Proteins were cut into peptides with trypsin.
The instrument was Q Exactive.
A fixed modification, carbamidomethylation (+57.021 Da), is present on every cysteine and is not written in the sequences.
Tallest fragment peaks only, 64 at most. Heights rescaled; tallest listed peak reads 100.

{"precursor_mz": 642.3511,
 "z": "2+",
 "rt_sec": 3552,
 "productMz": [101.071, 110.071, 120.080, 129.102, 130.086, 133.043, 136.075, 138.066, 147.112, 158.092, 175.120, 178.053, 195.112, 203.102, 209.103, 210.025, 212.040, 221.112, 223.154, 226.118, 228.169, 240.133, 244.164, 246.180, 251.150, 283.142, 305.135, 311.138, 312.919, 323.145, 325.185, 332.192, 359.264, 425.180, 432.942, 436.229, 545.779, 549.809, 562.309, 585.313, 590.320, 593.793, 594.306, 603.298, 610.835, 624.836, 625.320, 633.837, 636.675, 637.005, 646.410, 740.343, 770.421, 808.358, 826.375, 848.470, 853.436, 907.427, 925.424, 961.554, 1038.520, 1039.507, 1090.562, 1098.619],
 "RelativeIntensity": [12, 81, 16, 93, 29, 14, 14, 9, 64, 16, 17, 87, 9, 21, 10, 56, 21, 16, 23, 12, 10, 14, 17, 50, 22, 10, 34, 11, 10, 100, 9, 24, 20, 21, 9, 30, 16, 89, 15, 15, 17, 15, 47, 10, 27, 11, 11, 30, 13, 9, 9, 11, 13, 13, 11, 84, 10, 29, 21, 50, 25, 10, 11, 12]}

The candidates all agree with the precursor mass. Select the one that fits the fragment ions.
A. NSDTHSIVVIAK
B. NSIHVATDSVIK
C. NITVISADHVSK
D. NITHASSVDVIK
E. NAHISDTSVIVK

Final answer: E, NAHISDTSVIVK. Compare the matched b and y ions: 1 for A, 3 for B, 1 for C, 3 for D and 12 for E.

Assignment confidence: 0.99
Peak assignments: 323.145 (b3), 129.102 (y1-H2O), 549.809 (y10^2), 848.470 (y8), 110.071 (Imm-H), 147.112 (y1), 961.554 (y9), 246.180 (y2), 305.135 (b3-H2O), 633.837 (p-NH3^2), 436.229 (b4), 907.427 (b9-H2O), 130.086 (y1-NH3), 1038.520 (b10), 223.154 (internal-HI-CO), 251.150 (internal-HI), 359.264 (y3), 158.092 (a2), 808.358 (b8-H2O), 1098.619 (y10), 311.138 (b6-NH3^2), 826.375 (b8), 228.169 (y2-H2O), 209.103 (internal-AH), 646.410 (y6)